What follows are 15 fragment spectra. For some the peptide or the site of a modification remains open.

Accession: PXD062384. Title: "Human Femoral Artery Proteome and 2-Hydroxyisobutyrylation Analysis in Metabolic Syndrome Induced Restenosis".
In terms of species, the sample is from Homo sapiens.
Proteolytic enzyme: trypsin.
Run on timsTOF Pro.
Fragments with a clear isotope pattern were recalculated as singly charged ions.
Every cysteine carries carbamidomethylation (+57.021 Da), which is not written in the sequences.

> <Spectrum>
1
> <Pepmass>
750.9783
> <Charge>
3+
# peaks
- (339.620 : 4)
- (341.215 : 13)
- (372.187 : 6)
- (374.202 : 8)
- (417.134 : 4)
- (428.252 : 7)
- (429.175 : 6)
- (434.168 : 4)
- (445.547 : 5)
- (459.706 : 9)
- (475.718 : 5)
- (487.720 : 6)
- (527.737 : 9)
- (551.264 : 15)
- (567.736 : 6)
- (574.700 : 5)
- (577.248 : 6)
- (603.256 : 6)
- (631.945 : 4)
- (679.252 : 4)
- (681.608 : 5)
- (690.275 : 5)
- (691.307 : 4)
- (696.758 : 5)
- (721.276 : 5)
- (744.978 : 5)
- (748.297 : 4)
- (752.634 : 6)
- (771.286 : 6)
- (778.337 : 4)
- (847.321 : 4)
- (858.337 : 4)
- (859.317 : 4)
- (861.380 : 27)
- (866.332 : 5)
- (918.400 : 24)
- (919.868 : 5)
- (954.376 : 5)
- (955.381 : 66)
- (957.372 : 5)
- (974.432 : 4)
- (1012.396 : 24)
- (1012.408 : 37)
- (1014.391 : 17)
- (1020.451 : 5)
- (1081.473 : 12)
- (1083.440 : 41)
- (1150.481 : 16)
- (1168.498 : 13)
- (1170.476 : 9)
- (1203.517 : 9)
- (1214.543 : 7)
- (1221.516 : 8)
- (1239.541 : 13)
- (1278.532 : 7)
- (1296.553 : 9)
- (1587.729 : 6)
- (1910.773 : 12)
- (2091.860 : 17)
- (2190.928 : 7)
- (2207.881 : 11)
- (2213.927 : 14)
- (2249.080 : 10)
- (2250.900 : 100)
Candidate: KEDSCQLGYSAGPCM[+15.9949]GMTSR
Reliability: fairly high
Share of listed intensity explained: 41%
Matched peaks: 459.706 [b8^2+]; 551.264 [y5]; 744.978 [prec-H2O^3+]; 748.297 [b6]; 858.337 [y7]; 861.380 [b7]; 918.400 [b8]; 955.381 [y8]; 1012.396 [y9]; 1081.473 [b9]; 1083.440 [y10]; 1150.481 [b10-H2O]; 1168.498 [b10]; 1170.476 [y11]; 1221.516 [b11-H2O]; 1239.541 [b11]; 1278.532 [b12-H2O]; 1296.553 [b12]

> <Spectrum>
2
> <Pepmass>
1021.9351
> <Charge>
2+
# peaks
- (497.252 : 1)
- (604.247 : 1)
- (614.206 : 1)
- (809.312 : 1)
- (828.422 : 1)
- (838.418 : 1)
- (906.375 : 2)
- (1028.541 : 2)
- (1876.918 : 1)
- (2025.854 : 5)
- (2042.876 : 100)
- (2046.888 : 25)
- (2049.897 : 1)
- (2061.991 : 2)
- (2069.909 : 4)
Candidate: SNCDHSEDAGLVCTGPAPR
Reliability: low
Matched peaks: 614.206 [b5]; 2042.876 [prec]

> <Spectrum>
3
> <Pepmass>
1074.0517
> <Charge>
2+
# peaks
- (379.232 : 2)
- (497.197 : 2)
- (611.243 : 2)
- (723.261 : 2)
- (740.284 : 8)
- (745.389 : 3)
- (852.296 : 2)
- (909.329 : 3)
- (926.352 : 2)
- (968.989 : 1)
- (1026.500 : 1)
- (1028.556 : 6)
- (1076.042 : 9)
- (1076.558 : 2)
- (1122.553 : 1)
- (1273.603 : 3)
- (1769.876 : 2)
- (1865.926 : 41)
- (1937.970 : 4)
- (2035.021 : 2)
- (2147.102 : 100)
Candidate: LPAPPPVTTPPLAGGSSTEDSR
Reliability: low
Matched peaks: 379.232 [b4]; 968.989 [y20^2+]; 1273.603 [y13]; 1865.926 [y19]; 2147.102 [prec]

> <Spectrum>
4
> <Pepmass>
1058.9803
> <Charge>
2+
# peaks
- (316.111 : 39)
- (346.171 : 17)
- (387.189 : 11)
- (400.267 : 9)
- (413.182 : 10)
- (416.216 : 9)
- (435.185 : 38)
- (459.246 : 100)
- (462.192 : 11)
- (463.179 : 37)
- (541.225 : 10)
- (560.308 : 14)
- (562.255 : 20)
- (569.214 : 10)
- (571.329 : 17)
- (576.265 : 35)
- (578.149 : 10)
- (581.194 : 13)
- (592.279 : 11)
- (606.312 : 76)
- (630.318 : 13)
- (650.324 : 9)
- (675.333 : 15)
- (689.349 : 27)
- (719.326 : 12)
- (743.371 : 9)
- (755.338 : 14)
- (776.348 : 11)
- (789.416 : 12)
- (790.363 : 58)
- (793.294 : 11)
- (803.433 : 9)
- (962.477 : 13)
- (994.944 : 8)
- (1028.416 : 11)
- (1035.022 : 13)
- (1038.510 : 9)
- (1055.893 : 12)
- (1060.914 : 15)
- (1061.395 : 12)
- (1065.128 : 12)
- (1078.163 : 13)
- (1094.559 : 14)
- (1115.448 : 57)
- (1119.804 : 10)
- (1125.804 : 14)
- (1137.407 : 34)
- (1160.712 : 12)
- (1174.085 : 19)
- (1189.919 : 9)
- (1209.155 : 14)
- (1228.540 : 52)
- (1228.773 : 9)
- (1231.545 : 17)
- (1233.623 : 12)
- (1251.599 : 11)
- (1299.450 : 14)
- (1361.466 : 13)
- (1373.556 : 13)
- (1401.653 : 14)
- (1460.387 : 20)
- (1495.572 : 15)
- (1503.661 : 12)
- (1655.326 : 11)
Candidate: AEDFIVDVINMDYGMQEK
Reliability: high
Share of listed intensity explained: 30%
Matched peaks: 316.111 [b3]; 387.189 [y3-NH3]; 435.185 [a4]; 463.179 [b4]; 576.265 [b5]; 592.279 [y5]; 675.333 [b6]; 755.338 [y6]; 790.363 [b7]; 1115.448 [y9]; 1228.540 [y10]

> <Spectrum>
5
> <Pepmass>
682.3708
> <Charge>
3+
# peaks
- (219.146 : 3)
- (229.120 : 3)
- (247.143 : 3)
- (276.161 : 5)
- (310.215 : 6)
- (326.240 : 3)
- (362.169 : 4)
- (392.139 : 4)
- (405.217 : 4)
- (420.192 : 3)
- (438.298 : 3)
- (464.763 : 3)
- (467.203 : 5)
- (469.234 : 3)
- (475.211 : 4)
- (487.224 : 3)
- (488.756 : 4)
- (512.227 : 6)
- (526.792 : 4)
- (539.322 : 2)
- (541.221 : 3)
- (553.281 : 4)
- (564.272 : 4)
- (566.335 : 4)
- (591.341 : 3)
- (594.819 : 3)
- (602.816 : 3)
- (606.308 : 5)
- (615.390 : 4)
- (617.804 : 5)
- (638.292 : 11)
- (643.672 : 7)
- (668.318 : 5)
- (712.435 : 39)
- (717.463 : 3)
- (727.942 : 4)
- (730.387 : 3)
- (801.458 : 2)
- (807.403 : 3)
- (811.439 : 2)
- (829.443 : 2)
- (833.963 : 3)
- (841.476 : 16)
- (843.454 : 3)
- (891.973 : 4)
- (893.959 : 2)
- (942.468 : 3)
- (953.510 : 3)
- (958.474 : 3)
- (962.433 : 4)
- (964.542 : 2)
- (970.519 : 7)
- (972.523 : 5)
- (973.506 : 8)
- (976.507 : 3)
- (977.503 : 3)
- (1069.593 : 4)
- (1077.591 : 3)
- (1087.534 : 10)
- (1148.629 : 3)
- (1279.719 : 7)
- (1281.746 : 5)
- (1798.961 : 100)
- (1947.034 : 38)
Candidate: VFDEFKPLVEEPQNLIK
Reliability: high
Share of listed intensity explained: 54%
Matched peaks: 219.146 [a2]; 229.120 [internal-VE]; 247.143 [b2]; 362.169 [b3]; 488.756 [b8^2+]; 526.792 [y9-NH3^2+]; 602.816 [b10^2+]; 615.390 [y5]; 638.292 [b5]; 712.435 [y6]; 833.963 [y14-NH3^2+]; 841.476 [y7]; 953.510 [y8-NH3]; 970.519 [y8]; 973.506 [y16^2+]; 976.507 [b8]; 977.503 [b8 isotope]; 1069.593 [y9]; 1279.719 [y11]; 1798.961 [y15]

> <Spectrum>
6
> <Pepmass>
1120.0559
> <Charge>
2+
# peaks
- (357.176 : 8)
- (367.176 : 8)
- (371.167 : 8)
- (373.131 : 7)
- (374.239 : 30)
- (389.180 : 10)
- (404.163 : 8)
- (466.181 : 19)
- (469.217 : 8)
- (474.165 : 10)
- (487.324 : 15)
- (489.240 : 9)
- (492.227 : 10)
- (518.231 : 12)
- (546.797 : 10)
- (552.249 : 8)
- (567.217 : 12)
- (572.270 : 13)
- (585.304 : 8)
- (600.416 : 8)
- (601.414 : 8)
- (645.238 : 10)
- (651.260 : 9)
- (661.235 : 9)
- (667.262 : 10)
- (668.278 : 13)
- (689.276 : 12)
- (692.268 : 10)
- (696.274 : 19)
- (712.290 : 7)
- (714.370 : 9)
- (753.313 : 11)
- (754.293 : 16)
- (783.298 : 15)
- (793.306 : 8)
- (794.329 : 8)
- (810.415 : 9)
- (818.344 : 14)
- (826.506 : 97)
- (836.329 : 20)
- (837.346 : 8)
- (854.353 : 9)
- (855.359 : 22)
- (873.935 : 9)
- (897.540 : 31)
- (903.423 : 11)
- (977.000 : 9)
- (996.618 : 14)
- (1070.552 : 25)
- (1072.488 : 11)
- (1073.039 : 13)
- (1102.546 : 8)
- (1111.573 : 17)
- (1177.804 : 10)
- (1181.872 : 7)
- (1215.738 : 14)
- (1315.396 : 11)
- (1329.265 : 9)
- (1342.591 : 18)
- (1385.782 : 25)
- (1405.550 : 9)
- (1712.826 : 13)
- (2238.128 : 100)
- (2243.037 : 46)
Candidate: TWTFCGTPEYVAPEIILNK
Reliability: high
Share of listed intensity explained: 34%
Matched peaks: 371.167 [b3-H2O]; 374.239 [y3]; 389.180 [b3]; 487.324 [y4]; 489.240 [internal-PEYV]; 518.231 [b4-H2O]; 600.416 [y5]; 696.274 [b5]; 753.313 [b6]; 826.506 [y7]; 836.329 [b7-H2O]; 854.353 [b7]; 897.540 [y8]; 996.618 [y9]; 1342.591 [b11]; 1385.782 [y12]

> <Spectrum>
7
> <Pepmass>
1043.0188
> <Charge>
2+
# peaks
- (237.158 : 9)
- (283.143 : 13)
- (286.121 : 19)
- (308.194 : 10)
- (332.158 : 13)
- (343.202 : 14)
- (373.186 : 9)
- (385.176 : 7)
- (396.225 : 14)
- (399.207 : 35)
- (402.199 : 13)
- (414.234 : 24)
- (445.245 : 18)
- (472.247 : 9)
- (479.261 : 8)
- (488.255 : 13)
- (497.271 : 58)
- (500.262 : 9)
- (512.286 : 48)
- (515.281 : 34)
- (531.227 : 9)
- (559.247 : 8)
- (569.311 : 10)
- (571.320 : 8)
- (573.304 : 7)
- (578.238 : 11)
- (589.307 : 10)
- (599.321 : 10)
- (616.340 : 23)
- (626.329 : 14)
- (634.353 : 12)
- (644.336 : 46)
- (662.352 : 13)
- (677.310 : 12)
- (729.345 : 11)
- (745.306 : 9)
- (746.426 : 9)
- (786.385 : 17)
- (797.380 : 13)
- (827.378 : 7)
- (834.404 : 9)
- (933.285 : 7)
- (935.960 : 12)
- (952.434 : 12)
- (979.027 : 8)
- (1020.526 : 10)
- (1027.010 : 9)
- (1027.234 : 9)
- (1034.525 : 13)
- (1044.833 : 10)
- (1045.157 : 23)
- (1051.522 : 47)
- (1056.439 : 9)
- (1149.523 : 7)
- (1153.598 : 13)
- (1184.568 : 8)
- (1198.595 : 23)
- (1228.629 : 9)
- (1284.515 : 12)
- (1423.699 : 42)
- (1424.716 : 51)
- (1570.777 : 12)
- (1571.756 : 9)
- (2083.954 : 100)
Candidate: TLQATFPGAFGELYTQNAR
Reliability: high
Share of listed intensity explained: 36%
Matched peaks: 343.202 [b3]; 373.186 [internal-FPGA]; 396.225 [b4-H2O]; 414.234 [b4]; 488.255 [y4]; 497.271 [b5-H2O]; 515.281 [b5]; 589.307 [y5]; 634.353 [a6]; 644.336 [b6-H2O]; 662.352 [b6]; 935.960 [y17^2+]; 1034.525 [b10]; 1051.522 [y9]; 1198.595 [y10]; 1423.699 [y13]; 1570.777 [y14]

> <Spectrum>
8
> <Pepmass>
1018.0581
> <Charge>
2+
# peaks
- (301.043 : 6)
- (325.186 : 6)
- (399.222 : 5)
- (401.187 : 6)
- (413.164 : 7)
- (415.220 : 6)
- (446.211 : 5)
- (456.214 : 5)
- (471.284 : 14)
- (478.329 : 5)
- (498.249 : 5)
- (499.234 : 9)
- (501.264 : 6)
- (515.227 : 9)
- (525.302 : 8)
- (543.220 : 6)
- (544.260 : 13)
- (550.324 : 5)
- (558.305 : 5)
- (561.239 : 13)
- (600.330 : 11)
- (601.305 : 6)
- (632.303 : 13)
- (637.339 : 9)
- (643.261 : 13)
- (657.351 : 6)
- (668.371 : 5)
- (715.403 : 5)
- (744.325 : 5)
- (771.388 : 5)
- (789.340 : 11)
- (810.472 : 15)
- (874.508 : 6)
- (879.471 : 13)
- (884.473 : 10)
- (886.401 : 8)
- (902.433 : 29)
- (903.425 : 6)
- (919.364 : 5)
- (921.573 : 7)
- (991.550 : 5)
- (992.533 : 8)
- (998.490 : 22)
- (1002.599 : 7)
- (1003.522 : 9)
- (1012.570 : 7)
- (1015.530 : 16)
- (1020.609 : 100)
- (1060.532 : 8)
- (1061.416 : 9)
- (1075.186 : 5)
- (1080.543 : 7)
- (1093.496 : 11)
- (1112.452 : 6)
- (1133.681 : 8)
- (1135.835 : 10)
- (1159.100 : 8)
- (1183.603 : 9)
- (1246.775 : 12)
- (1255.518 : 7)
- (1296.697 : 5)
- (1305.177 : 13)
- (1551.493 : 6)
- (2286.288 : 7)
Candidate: MNLSDVELIPLPLEPQVK
Reliability: fairly high
Share of listed intensity explained: 45%
Matched peaks: 325.186 [internal-PQV]; 415.220 [internal-LSDV]; 446.211 [b4]; 471.284 [y4]; 543.220 [b5-H2O]; 550.324 [internal-PLPLE]; 561.239 [b5]; 600.330 [y5]; 789.340 [b7]; 810.472 [y7]; 902.433 [b8]; 998.490 [b9-NH3]; 1002.599 [y9-H2O]; 1015.530 [b9]; 1020.609 [y9]; 1133.681 [y10]; 1246.775 [y11]

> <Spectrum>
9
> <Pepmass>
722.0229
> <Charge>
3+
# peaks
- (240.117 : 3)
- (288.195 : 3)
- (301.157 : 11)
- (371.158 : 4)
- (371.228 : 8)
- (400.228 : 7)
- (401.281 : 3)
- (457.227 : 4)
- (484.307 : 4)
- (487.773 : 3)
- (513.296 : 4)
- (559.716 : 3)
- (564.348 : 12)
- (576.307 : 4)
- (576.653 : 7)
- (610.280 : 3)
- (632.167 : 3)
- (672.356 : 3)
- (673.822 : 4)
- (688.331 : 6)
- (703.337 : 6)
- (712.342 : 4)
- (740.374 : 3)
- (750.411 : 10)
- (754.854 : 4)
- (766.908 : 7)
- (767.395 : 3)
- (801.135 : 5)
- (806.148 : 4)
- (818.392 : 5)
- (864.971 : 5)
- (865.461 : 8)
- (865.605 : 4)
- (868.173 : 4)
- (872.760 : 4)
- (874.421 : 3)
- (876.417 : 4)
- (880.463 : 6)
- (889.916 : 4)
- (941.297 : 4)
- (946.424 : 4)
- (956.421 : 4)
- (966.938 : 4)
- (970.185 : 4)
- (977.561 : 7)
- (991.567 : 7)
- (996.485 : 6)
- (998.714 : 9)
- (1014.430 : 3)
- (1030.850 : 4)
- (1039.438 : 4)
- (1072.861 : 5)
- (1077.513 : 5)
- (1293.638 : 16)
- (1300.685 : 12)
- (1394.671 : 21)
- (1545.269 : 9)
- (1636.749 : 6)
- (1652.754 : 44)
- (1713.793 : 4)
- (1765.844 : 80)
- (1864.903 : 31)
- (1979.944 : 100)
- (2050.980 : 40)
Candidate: LADVLEETHYENGEYIIR
Reliability: high
Share of listed intensity explained: 58%
Matched peaks: 401.281 [y3]; 457.227 [internal-DVLE]; 564.348 [y4]; 750.411 [y6]; 874.421 [y14-H2O^2+]; 1293.638 [y10]; 1394.671 [y11]; 1652.754 [y13]; 1765.844 [y14]; 1864.903 [y15]; 1979.944 [y16]; 2050.980 [y17]

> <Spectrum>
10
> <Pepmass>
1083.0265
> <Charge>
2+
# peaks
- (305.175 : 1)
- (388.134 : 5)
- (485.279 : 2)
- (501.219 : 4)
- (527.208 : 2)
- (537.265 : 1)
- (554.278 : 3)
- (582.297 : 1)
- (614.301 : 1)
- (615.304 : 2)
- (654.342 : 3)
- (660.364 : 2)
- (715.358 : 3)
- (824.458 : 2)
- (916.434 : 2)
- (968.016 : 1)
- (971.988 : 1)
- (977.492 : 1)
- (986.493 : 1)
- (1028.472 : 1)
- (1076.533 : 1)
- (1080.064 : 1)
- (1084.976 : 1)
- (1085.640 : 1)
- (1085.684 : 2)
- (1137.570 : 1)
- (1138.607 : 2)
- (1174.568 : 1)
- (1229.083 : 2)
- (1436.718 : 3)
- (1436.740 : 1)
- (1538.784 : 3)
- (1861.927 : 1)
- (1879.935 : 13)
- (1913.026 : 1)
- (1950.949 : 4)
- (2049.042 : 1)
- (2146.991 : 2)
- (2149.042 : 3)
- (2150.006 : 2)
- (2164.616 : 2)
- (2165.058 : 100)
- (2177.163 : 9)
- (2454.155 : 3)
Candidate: DVAPGTLCDVAGWGIVNHAGR
Reliability: fairly high
Share of listed intensity explained: 63%
Matched peaks: 554.278 [y5]; 654.342 [b7]; 1028.472 [b10]; 1137.570 [y11]; 1861.927 [y18-H2O]; 1879.935 [y18]; 1950.949 [y19]; 2165.058 [prec]

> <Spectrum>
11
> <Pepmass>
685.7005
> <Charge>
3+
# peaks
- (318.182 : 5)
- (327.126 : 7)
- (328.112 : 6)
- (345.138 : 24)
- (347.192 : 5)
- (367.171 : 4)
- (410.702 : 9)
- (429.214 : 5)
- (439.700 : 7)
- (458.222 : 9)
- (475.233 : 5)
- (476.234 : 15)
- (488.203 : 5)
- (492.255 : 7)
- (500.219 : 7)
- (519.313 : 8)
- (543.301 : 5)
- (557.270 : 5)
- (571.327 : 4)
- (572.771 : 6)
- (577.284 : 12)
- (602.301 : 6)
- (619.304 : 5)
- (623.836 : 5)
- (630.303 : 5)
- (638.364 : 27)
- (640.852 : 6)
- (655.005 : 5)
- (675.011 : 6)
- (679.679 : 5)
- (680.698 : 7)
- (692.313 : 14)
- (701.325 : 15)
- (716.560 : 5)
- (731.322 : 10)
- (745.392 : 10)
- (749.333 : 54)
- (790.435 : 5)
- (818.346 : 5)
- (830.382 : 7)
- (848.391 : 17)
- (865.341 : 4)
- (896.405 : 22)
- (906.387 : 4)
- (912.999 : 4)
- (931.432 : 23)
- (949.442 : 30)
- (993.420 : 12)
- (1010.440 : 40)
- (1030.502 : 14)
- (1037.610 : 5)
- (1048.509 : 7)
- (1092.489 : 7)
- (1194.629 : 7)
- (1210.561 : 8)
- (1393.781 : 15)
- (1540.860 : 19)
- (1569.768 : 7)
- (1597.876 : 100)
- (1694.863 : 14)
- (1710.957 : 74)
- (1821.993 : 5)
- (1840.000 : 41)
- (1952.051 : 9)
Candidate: NTEIGFLQDALSKPHGTVK
Reliability: fairly high
Share of listed intensity explained: 42%
Matched peaks: 318.182 [internal-IGF]; 328.112 [b3-NH3]; 345.138 [b3]; 458.222 [b4]; 492.255 [internal-PHGTV]; 519.313 [y10^2+]; 638.364 [y6]; 640.852 [y12^2+]; 790.435 [y15-H2O^2+]; 1037.610 [y10]; 1393.781 [y13]; 1540.860 [y14]; 1597.876 [y15]; 1710.957 [y16]; 1821.993 [y17-H2O]; 1840.000 [y17]

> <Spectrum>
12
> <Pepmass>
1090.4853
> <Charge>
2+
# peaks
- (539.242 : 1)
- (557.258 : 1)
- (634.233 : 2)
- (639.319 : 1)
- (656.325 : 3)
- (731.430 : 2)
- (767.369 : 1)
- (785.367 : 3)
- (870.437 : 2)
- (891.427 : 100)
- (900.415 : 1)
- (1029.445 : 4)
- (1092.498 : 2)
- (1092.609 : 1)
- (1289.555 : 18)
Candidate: TEKEEVGEEEESTRGEGER
Reliability: low
Matched peaks: 891.427 [y8]; 1289.555 [b11]

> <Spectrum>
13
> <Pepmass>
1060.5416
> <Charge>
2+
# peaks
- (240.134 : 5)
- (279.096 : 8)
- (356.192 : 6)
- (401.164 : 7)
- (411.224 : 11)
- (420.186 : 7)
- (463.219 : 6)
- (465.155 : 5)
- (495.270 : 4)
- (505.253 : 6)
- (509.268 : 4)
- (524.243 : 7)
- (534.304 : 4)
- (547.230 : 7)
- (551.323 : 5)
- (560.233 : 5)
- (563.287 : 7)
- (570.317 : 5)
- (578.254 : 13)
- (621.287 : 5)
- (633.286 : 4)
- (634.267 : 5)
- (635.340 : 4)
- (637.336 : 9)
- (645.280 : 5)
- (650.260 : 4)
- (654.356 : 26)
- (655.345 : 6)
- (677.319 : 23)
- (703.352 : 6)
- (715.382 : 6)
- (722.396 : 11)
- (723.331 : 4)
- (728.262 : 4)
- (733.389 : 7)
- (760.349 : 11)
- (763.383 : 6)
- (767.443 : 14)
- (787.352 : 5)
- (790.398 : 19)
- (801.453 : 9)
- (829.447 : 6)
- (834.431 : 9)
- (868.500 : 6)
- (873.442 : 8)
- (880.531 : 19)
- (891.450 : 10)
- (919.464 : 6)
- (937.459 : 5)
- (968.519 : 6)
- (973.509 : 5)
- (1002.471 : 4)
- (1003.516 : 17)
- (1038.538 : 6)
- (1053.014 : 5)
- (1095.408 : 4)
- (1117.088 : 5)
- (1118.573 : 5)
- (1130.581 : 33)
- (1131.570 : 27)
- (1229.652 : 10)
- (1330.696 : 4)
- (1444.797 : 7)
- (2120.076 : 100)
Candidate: DALYDVITVGAPAAHFQGFK
Reliability: fairly high
Share of listed intensity explained: 28%
Matched peaks: 240.134 [internal-APA]; 463.219 [b4]; 560.233 [b5-H2O]; 578.254 [b5]; 677.319 [b6]; 722.396 [y14^2+]; 763.383 [y6]; 790.398 [b7]; 829.447 [y16^2+]; 834.431 [y7]; 873.442 [b8-H2O]; 891.450 [b8]; 1118.573 [b11]; 1130.581 [y11]; 1229.652 [y12]; 1330.696 [y13]

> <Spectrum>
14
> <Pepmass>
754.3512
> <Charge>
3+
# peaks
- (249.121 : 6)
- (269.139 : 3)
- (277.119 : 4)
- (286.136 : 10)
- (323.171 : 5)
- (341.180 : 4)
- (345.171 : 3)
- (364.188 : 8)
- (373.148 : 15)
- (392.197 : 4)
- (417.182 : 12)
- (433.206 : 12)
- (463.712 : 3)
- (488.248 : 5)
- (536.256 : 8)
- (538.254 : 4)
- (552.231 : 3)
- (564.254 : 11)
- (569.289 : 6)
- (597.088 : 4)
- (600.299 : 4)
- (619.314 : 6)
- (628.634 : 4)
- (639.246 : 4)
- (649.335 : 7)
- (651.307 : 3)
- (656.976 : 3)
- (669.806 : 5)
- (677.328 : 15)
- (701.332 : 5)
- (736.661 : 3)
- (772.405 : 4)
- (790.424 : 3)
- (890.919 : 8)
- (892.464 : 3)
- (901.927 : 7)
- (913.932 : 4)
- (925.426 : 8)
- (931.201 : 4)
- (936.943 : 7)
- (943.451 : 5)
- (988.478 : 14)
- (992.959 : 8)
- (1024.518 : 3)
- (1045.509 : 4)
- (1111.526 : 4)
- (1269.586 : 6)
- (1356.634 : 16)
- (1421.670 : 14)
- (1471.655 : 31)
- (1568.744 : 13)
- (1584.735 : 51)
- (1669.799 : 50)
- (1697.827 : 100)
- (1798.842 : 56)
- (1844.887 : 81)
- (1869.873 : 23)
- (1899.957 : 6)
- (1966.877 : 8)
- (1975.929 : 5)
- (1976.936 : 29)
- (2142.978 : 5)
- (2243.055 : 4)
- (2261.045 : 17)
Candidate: GDLMFLLDSSASVSHYEFSR
Reliability: fairly high
Share of listed intensity explained: 51%
Matched peaks: 277.119 [internal-EF]; 286.136 [b3]; 392.197 [y3-NH3]; 417.182 [b4]; 536.256 [a5]; 538.254 [y4]; 564.254 [b5]; 669.806 [y12-H2O^2+]; 677.328 [b6]; 701.332 [y5]; 772.405 [b7-H2O]; 790.424 [b7]; 913.932 [y16-H2O^2+]; 925.426 [y7]; 988.478 [y17^2+]; 1111.526 [y9]; 1269.586 [y11]; 1356.634 [y12]; 1471.655 [y13]; 1584.735 [y14]; 1697.827 [y15]; 1844.887 [y16]; 1975.929 [y17]

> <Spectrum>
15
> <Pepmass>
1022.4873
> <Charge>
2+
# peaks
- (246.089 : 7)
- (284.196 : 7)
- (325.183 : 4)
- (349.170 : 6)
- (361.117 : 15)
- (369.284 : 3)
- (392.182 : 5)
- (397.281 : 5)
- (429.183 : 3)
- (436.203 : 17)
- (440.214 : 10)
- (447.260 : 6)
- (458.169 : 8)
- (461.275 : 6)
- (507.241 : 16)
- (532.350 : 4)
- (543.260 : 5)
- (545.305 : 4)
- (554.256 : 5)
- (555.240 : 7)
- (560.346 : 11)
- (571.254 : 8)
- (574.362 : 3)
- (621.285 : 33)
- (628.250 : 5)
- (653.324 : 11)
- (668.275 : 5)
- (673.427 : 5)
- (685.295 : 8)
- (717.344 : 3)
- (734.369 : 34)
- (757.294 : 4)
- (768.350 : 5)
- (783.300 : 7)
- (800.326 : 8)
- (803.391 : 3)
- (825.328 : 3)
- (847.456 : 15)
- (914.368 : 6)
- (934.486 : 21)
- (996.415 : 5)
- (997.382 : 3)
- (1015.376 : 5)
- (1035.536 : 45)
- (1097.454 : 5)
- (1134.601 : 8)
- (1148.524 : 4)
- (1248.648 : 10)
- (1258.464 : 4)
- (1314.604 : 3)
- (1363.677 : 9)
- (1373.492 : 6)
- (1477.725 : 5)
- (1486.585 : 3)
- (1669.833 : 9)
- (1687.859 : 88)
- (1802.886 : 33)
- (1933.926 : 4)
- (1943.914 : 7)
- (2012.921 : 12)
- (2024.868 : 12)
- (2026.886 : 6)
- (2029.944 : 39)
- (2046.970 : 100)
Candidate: YVEVYEINNEDVDALMK
Reliability: low
Also possible: YERTMDNMTSSAQIIQR - very low
Matched peaks (top candidate): 392.182 [b3]; 768.350 [y13-H2O^2+]; 1148.524 [y10]